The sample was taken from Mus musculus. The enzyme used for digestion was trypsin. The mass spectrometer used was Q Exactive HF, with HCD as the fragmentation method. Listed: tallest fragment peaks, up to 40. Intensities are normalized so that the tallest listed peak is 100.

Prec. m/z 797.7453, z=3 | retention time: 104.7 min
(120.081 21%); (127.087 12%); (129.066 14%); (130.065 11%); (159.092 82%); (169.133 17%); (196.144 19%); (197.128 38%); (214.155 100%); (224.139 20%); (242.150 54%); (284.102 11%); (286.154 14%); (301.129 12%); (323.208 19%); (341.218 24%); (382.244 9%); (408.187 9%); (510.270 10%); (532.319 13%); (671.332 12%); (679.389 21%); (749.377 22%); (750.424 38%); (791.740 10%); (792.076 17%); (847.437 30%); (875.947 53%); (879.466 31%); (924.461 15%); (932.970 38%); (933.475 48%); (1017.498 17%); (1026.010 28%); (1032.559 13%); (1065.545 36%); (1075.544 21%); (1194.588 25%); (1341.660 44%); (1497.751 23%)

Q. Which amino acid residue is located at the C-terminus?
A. K, that is, lysine.

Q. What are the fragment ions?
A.
y5	532.319
y6	679.389
y7	750.424
y8	879.466
y9	1065.545
y10	1194.588
y11	1341.660
y11^2	671.332
y13	1497.751
y13^2	749.377
y15^2	847.437
y16^2	875.947
y17^2	932.970
y18^2	1026.010
y19^2	1075.544
b2	242.150
b3	341.218
y17-NH3^2	924.461
y18-NH3^2	1017.498
b2-H2O	224.139
b3-H2O	323.208
b4-NH3	510.270
b10-H2O	1032.559
a2	214.155
p-H2O^3	791.740
p-NH3^3	792.076
internal PV-CO	169.133
internal PV	197.128
internal VW	286.154
internal WN	301.129
immonium F	120.081
immonium W	159.092
y17^2 M+1	933.475

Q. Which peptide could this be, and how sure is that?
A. QIVWNGPVGVFEWEAFARGTK (confidence 99%)

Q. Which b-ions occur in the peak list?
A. b2 and b3.